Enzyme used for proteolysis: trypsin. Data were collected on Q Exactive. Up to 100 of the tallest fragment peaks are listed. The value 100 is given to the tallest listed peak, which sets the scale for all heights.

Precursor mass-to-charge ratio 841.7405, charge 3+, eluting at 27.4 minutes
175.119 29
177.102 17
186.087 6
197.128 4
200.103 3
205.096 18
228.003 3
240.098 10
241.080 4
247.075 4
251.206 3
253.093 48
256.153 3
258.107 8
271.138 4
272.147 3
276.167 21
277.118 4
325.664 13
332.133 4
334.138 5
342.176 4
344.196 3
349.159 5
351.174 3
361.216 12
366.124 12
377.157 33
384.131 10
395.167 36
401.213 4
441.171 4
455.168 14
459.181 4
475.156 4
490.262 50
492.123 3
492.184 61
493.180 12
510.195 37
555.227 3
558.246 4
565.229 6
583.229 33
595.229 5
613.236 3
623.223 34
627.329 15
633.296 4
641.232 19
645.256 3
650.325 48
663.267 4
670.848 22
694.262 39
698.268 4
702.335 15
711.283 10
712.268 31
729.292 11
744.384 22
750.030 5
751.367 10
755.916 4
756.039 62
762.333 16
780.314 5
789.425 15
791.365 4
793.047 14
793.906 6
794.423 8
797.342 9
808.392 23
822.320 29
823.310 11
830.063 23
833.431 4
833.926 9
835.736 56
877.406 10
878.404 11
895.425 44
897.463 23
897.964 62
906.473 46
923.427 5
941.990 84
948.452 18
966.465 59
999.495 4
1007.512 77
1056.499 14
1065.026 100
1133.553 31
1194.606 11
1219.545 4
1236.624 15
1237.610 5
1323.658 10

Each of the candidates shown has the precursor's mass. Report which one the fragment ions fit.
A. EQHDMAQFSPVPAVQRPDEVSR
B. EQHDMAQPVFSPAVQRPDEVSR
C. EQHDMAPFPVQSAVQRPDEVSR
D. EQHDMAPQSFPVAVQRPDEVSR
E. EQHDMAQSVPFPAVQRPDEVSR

Answer: B (EQHDMAQPVFSPAVQRPDEVSR). How many b and y ions match? 15 for A, 18 for B, 14 for C, 15 for D and 15 for E.

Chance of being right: 0.99
Annotated peaks: y1 at 175.119, y3 at 361.216, y4 at 490.262, y6 at 702.335, y11++ at 627.329, y12++ at 670.848, y13++ at 744.384, y14++ at 793.906, y16++ at 906.473, y17++ at 941.990, y18++ at 1007.512, y19++ at 1065.026, y20++ at 1133.553, y20+++ at 756.039, b2 at 258.107, b3 at 395.167, b4 at 510.195, b5 at 641.232, b6 at 712.268, y3-NH3 at 344.196, y11-NH3 at 1236.624, y12-NH3 at 1323.658, y15-H2O++ at 833.431, y15-NH3++ at 833.926, y16-H2O++ at 897.463, y16-NH3++ at 897.964, y19-NH3++ at 1056.499, b2-H2O at 240.098, b2-NH3 at 241.080, b3-H2O at 377.157, b4-H2O at 492.184, b5-H2O at 623.223, b6-H2O at 694.262, b7-H2O at 822.320, b7-NH3 at 823.310, a5 at 613.236, precursor-H2O+++ at 835.736, int(PV) at 197.128, int(AQ) at 200.103, int(DM) at 247.075, int(HD) at 253.093, int(HDM) at 384.131, int(HDMA) at 455.168